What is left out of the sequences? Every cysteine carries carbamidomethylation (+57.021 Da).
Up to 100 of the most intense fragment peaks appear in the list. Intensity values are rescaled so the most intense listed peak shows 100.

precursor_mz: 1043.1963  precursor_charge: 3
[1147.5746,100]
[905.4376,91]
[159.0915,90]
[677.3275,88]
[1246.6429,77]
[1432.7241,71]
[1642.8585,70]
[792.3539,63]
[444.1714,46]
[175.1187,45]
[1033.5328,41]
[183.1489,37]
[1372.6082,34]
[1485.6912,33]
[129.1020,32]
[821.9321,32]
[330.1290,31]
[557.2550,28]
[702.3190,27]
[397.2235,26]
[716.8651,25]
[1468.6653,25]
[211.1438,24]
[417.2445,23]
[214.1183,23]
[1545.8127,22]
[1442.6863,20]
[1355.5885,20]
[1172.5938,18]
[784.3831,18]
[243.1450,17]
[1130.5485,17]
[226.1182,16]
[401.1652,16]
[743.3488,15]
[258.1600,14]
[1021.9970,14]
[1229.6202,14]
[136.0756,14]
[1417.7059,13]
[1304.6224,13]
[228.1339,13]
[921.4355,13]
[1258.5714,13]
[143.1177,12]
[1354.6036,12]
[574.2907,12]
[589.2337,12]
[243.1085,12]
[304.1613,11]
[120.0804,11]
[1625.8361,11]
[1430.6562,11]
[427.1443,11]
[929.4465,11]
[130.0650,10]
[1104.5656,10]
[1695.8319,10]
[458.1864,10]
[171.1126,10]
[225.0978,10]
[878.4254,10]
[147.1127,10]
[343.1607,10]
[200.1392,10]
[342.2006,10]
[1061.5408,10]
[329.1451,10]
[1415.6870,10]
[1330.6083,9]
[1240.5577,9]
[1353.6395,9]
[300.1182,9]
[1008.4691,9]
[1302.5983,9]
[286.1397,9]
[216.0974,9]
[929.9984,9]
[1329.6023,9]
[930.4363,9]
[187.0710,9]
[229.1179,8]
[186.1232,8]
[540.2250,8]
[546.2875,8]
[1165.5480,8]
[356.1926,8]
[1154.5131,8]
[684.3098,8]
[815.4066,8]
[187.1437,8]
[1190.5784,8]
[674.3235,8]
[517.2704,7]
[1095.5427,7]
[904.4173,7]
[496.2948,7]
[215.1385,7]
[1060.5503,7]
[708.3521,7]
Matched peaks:
  175.1187 y1 +R
  304.1613 y2 +E
  417.2445 y3 +I
  546.2875 y4 +E
  677.3275 y5 +M
  792.3539 y6 +D
  905.4376 y7 +L
  1033.5328 y8 +K
  517.2704 y8++
  1147.5746 y9 +N
  574.2907 y9++
  1246.6429 y10 +V
  1432.7241 y11 +W
  716.8651 y11++
  1545.8127 y12 +I
  1642.8585 y13 +P
  821.9321 y13++
  1060.5503 y17++
  1172.5938 y19++ +HS
  214.1183 b2 +[+43.0058]-AV
  329.1451 b3 +D
  444.1714 b4 +D
  557.2550 b5 +L
  784.3831 b7 +NL
  921.4355 b8 +H
  1008.4691 b9 +S
  1258.5714 b11 +YS
  1372.6082 b12 +N
  1485.6912 b13 +L
  743.3488 b13++
  1695.8319 b15 +PI
  1130.5485 y9-NH3
  1229.6202 y10-NH3
  1415.6870 y11-NH3
  708.3521 y11-NH3++
  1625.8361 y13-NH3
  1095.5427 y18-NH3++
  904.4173 b8-NH3
  1154.5131 b10-NH3
  1240.5577 b11-H2O
  1354.6036 b12-H2O
  1355.5885 b12-NH3
  1468.6653 b13-NH3
  186.1232 a2
  183.1489 internal-LP-CO
  200.1392 internal-LN-CO
  211.1438 internal-LP
  225.0978 internal-HS
  228.1339 internal-LN
  229.1179 internal-DL
  243.1450 internal-NK
  330.1290 internal-VDD
  343.1607 internal-DLN
  397.2235 internal-PIW
  458.1864 internal-DDLN
  496.2948 internal-PIWV
  136.0756 Imm-Y
  159.0915 Imm-W
Hits: {"[+43.0058]-AVDDLNLHSYSNLPIWVNKLDMEIER": "very strong"}
Mods: carbamylation on the N-terminus; Calculated monoisotopic mass: 3126.5444 Da; Protein match: Cytoplasmic dynein 1 heavy chain 1 (DYNC1H1, Q14204); Measured neutral mass: 3126.567 Da; Residues the ladder does not order: A1-V2, N6-L7, Y10-S11

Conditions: This sample is of Homo sapiens origin. Conditions of this sample: clinical group: histologically normal; time: fetal; material: testis; extract: basic reversed-phase peptide fractionation; method: basic reversed-phase fractionation, LTQ Orbitrap Elite; fraction: 21. Digestion: trypsin. The peptide ions were fragmented by HCD.